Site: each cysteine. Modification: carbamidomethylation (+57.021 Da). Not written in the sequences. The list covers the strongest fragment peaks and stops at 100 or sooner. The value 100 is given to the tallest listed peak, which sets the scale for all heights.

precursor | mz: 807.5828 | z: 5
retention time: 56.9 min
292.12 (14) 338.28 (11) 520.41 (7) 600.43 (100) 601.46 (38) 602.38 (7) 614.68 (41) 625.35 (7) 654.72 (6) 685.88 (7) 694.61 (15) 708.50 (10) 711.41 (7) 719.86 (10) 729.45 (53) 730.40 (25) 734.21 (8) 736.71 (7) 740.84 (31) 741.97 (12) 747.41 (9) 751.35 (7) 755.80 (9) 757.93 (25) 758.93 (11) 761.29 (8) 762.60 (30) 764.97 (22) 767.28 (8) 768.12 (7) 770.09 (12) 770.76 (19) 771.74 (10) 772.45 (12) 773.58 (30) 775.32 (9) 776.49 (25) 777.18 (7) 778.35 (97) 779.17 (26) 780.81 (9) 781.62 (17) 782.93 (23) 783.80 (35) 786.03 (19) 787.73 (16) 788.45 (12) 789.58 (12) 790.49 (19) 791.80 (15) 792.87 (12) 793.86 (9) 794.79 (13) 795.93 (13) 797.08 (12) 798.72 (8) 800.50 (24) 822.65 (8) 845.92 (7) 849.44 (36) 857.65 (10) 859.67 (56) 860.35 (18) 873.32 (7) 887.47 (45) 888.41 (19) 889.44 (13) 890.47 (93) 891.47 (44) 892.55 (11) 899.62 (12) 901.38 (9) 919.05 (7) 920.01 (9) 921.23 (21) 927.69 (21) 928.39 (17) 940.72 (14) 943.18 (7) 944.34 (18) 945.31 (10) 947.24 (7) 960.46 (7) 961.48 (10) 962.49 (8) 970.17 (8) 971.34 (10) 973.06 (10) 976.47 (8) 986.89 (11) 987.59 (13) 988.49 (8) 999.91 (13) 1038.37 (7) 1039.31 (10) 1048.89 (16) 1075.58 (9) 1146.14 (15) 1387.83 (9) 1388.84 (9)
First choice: YQLEQLDPHGEPFNPEHHQAMAMEESTSAEPGSVLK - fairly high
Modifications: none
Molecular formula: C174H261N47O60S2
Error: +12.8 ppm
Share of listed intensity explained: 33%
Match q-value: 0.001
Stretches of unproven order: Y1-Q2, L3-D7, H9-F13, N14-E25, S26-T27, P31-K36
Peak labels: 292.12 b2 | 600.43 y6 | 601.46 y6 isotope | 711.41 y7-H2O | 729.45 y7 | 730.40 y7 isotope | 747.41 a6 | 778.35 b13 2+ | 800.50 y8 | 887.47 y9 | 888.41 y9 isotope | 890.47 b7 | 891.47 b7 isotope | 987.59 b8 | 1075.58 y11

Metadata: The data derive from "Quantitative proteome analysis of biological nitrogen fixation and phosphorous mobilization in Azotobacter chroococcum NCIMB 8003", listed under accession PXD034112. Digestion was done with trypsin. Tandem mass spectra were obtained on Orbitrap Fusion by means of CID fragmentation. Fragments were measured at unit resolution, so match them within 0.5 m/z.